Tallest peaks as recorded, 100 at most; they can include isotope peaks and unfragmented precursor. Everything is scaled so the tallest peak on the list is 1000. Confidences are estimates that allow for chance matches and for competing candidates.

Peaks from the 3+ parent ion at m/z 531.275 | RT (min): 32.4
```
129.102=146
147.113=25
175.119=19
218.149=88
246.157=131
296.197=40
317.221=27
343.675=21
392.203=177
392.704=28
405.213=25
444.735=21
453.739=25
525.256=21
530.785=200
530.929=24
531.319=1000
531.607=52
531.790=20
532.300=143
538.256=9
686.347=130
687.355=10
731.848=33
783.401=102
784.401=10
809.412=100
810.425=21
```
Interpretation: RHHYSKPPLDDAR
Estimated probability: 90%
Modifications: none; Calculated mass: 1590.8015 Da; Explained intensity: 30%; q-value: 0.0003; Neutral mass: 1590.803 Da; Order not shown by the fragments: R1-K6, P8-D11
Interpreted peaks: y1 175.12 | y2 246.16 | y6 686.35 | y6++ 343.68 | y7 783.40 | y7++ 392.20 | b6 809.41 | b6++ 405.21 | b7++ 453.74 | b7-H2O++ 444.74 | y7++ isotope 392.70 | y6 isotope 687.36 | y7 isotope 784.40

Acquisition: Taxon: Pseudomonas putida KT2440. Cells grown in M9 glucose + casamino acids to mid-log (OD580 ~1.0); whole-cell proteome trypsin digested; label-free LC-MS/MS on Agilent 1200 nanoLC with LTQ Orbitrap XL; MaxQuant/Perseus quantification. Sample conditions: strain: PaW85 (KT2440 isogenic); material: whole cells; genotype: rluA deletion; medium: M9 glucose + casamino acids; time: mid-log phase. Digestion of the proteins employed trypsin. Run on LTQ Orbitrap XL.